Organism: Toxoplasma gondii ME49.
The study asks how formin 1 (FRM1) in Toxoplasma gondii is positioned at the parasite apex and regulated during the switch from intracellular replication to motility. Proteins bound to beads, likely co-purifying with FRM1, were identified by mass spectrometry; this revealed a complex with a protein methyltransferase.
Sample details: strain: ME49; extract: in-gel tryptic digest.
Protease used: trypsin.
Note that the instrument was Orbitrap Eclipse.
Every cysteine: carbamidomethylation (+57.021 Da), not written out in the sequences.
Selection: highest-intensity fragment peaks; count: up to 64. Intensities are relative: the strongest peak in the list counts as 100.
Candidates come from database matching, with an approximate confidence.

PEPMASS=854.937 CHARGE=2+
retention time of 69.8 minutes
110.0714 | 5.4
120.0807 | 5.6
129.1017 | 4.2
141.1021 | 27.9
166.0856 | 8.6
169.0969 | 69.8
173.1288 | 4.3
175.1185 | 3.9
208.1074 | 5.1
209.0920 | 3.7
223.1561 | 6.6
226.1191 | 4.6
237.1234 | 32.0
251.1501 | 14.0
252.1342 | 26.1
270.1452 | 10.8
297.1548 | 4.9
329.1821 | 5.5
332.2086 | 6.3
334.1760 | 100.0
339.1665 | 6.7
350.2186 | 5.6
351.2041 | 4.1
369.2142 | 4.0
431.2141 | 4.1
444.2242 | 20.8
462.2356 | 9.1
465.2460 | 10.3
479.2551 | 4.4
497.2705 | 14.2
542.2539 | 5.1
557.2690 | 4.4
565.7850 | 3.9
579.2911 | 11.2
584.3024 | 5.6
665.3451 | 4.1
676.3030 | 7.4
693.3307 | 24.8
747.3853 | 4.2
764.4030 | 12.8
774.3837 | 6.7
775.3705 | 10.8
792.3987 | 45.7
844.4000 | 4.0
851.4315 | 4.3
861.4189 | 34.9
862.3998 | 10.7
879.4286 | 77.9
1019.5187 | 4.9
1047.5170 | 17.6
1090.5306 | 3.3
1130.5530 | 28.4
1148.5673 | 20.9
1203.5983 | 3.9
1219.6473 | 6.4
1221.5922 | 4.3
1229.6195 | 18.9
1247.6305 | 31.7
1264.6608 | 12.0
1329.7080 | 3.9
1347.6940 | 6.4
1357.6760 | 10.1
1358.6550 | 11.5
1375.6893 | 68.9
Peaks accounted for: 110.0714 (imm(H)); 120.0807 (imm(F)); 141.1021 (PA-CO internal); 166.0856 (y1); 169.0969 (PA internal); 223.1561 (a2); 226.1191 (QP internal); 237.1234 (y2); 251.1501 (b2); 252.1342 (PAT-H2O internal); 270.1452 (PAT internal); 297.1548 (QPA internal); 329.1821 (TVQ internal); 332.2086 (b3-H2O); 334.1760 (y3); 350.2186 (b3); 369.2142 (PATV internal); 431.2141 (b8-H2O 2+); 444.2242 (y4-H2O); 462.2356 (y4); 465.2460 (b4); 497.2705 (PATVQ internal); 565.7850 (b11-H2O 2+); 579.2911 (b5); 676.3030 (b6-NH3); 693.3307 (b6); 764.4030 (a7); 774.3837 (b7-H2O); 775.3705 (b7-NH3); 792.3987 (b7); 851.4315 (a8); 861.4189 (b8-H2O); 862.3998 (b8-NH3); 879.4286 (b8); 1019.5187 (a10); 1047.5170 (b10); 1130.5530 (b11-H2O); 1148.5673 (b11); 1219.6473 (a12); 1229.6195 (b12-H2O); 1247.6305 (b12); 1347.6940 (a13); 1357.6760 (b13-H2O); 1358.6550 (b13-NH3); 1375.6893 (b13)
Sequence: HLVDNNVSPATVQPAF
How sure: confident, 99%
Matched intensity: 91% | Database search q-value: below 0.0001 | Order taken from the database: H1-L2, P9-A10